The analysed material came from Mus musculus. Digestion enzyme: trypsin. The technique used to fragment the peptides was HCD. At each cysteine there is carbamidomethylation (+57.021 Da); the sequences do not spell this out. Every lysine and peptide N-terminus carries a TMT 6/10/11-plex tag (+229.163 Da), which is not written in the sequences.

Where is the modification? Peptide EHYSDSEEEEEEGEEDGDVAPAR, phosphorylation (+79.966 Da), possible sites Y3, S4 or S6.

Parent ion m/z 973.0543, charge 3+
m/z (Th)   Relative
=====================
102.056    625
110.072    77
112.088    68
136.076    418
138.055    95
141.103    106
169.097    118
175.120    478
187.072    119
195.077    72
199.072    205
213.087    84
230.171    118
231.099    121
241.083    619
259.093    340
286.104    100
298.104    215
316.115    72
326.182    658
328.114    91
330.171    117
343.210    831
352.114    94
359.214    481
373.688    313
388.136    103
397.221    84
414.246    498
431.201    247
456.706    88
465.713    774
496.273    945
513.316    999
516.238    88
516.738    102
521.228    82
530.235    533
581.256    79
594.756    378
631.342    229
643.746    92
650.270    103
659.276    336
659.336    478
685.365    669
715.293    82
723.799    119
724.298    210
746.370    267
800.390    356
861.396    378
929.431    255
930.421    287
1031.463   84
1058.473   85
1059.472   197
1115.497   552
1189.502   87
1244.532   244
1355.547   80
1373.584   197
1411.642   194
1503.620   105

S6, not S4, is consistent with b4++ at 373.688, b4 at 746.370 and b5 at 861.396. A fit to b4++ at 373.688, b3 at 659.336 and b5 at 861.396 is obtained with S6 and not with Y3. Modification site S6, peptide EHYSDS(+79.97)EEEEEEGEEDGDVAPAR.

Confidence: 0.99
Assignments:
y1	175.120
y3	343.210
y4	414.246
y5	513.316
y7	685.365
y8	800.390
y9	929.431
y10	1058.473
y11	1115.497
y12	1244.532
y13	1373.584
b1	359.214
b2	496.273
b3	659.336
b3++	330.171
b4	746.370
b4++	373.688
b5	861.396
b5++	431.201
b8++	643.746
y3-NH3	326.182
y4-NH3	397.221
y9-NH3++	456.706
y10-NH3++	521.228
b6-H3PO4	930.421
b6-H3PO4++	465.713
b7-H3PO4++	530.235
b8-H3PO4++	594.756
b9-H3PO4++	659.276
b10-H3PO4++	723.799
a3	631.342
AP-CO internal	141.103
AP internal	169.097
EG internal	187.072
EE-CO internal	231.099
EE-H2O internal	241.083
EE internal	259.093
EEG-H2O internal	298.104
EEG internal	316.115
EEE internal	388.136
E immonium	102.056
H immonium	110.072
R-NH3 immonium	112.088
Y immonium	136.076
tag ion	230.171